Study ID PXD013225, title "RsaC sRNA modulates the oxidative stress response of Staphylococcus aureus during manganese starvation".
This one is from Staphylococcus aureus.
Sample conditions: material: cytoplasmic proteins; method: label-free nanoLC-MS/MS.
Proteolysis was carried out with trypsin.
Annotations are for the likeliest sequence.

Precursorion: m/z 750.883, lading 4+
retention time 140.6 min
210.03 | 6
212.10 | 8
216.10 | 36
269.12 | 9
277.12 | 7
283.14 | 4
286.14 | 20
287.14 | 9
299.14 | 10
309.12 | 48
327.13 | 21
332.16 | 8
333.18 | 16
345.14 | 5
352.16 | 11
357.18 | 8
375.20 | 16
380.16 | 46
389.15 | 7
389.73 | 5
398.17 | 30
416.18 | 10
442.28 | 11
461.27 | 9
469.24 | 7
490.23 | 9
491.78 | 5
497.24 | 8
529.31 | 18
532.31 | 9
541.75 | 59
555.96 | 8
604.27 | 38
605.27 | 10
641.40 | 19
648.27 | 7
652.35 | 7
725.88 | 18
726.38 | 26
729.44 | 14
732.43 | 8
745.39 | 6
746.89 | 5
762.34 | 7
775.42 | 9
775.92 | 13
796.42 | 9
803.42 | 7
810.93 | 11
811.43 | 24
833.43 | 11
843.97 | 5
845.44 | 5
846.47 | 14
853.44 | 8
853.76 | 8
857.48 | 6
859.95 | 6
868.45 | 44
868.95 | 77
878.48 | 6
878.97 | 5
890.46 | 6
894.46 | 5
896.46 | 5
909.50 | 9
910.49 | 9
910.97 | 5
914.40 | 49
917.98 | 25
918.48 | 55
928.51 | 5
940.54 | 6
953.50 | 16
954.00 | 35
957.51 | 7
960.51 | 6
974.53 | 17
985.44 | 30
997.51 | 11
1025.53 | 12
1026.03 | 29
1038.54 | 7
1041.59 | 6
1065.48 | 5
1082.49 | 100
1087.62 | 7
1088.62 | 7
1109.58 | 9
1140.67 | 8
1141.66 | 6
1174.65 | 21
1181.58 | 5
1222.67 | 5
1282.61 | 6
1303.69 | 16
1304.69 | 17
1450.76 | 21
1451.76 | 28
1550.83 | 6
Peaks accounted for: 375.20 -> y3 +AER, 490.23 -> y4 +D, 604.27 -> y5 +N, 914.40 -> y7 +YF, 985.44 -> y8 +A, 1082.49 -> y9 +P, 541.75 -> y9^2+, 1181.58 -> y10 +V, 1282.61 -> y11 +T, 833.43 -> y22^3+, 216.10 -> b2 +NT, 287.14 -> b3 +A, 416.18 -> b4 +E, 803.42 -> b15^2+, 859.95 -> b16^2+ +I, 910.49 -> b17^2+ +T, 1065.48 -> y9-NH3, 896.46 -> y16-NH3^2+, 269.12 -> b3-H2O, 398.17 -> b4-H2O, 648.27 -> b6-H2O, 762.34 -> b7-NH3, 332.16 -> int(PAY)
Top hit: NTAESYLGEKVDKAVITVPAYFNDAER
Certainty: almost certain, 99%
Other contenders: none in contention
Bonds covered: 13 of 26; Protein match: Chaperone protein DnaK (dnaK, P45554); Protein's organism: Staphylococcus aureus; Precursor neutral mass: 2999.503 Da; Stretches of unproven order: N1-T2, Y6-V15, Y21-F22, A25-R27
Another precursor seems to contribute: EAGSAVDAVFESIQNSLAKGEK (3+, m/z 750.72): 333.18 -> y3, 345.14 -> b4, 461.27 -> y4, 532.31 -> y5, 732.43 -> y7, 846.47 -> y8, 974.53 -> y9, 1087.62 -> y10, 1174.65 -> y11, 1303.69 -> y12, 1450.76 -> y13